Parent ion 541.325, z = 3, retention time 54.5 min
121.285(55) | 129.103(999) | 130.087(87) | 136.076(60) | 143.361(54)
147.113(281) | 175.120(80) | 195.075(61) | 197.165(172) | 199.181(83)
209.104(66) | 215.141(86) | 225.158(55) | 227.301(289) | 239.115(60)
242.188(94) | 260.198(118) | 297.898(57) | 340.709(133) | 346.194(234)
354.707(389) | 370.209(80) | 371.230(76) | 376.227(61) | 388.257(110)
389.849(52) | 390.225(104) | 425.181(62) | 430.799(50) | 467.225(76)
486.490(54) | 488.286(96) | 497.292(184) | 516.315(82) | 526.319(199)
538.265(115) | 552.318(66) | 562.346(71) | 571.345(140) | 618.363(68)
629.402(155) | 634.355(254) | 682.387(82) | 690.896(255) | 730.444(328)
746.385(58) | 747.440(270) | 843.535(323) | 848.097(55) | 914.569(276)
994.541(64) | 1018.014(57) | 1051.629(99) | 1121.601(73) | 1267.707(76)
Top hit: KLISEHALTLQQIK
Certainty: 99%
PTMs: none
Intensity explained: 75%
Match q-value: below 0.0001
Observed mass: 1620.953 Da
Residues the ladder does not order: S4-E5
Fragment matches:
* 147.11 = y1
* 260.20 = y2
* 388.26 = y3
* 516.32 = y4
* 629.40 = y5
* 730.44 = y6
* 843.54 = y7
* 914.57 = y8
* 1051.63 = y9
* 526.32 = y9²⁺
* 1267.71 = y11
* 634.36 = y11²⁺
* 690.90 = y12²⁺
* 747.44 = y13²⁺
* 242.19 = b2
* 571.35 = b5
* 354.71 = b6²⁺
* 390.23 = b7²⁺
* 497.29 = b9²⁺
* 129.10 = y1-H2O
* 130.09 = y1-NH3
* 371.23 = y3-NH3
* 682.39 = y12-NH3²⁺
* 225.16 = b2-NH3
* 346.19 = b6-NH3²⁺
* 488.29 = b9-H2O²⁺
* 209.10 = HA internal
* 215.14 = LT internal
* 370.21 = LQQ internal
* 425.18 = SEHA internal
* 467.23 = ISEH internal

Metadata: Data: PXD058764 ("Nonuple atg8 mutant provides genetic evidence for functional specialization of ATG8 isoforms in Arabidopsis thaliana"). Sample species: Arabidopsis thaliana. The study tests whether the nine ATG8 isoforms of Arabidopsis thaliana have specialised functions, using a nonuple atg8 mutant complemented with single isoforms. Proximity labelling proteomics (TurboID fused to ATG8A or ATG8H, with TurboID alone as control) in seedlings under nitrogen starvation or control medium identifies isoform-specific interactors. Seedlings in ½ MS or nitrogen-free ½ MS overnight, 50 µM biotin 1 h; streptavidin pull-down, on-bead trypsin digestion; nanoLC C18 120 min gradient, Orbitrap Exploris 480 DDA with FAIMS (CV −45/−60/−75 V). The proteins were cleaved with trypsin. Recorded with HCD fragmentation (instrument: Orbitrap Exploris 480).